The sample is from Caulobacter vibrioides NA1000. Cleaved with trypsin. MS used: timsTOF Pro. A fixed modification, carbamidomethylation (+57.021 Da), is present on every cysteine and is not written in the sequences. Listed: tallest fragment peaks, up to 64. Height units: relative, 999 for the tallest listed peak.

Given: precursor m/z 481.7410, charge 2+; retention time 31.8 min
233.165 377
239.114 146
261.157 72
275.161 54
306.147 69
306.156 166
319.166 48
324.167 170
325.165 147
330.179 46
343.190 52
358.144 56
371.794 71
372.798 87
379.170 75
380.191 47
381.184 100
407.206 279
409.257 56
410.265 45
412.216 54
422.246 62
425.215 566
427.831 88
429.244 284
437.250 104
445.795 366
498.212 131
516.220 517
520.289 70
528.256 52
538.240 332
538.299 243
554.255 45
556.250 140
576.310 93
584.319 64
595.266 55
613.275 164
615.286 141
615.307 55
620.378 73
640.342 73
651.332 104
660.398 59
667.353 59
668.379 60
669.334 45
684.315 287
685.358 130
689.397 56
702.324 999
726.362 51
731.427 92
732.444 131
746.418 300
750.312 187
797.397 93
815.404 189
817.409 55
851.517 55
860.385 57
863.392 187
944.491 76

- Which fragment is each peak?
  y(4) at 379.17; y(5) at 516.22; y(6) at 615.29; y(7) at 702.32; y(8) at 815.40; b(2) at 261.16; b(5) at 584.32; b(6) at 685.36; b(6)^2+ at 343.19; y(5)-H2O at 498.21; y(7)-H2O at 684.32; y(8)-H2O at 797.40; b(3)-H2O at 330.18; b(4)-H2O at 429.24; b(6)-H2O at 667.35; a(2) at 233.17; internal SVH-H2O at 306.16; internal SVH at 324.17; internal SVHT at 425.22; internal LSVH at 437.25

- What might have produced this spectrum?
  FLSVHTMGA
Estimated probability: 0.99
Other candidates: nothing close

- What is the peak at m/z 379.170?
  What appears at m/z 379.170 is y(4), namely the last 4 residues (TMGA), charge 1+.

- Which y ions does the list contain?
  y4, y5, y6, y7 and y8.

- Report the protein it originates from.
  NADH-ubiquinone oxidoreductase subunit (CCNA_03718, A0A0H3CCA7), residues 89 to 97.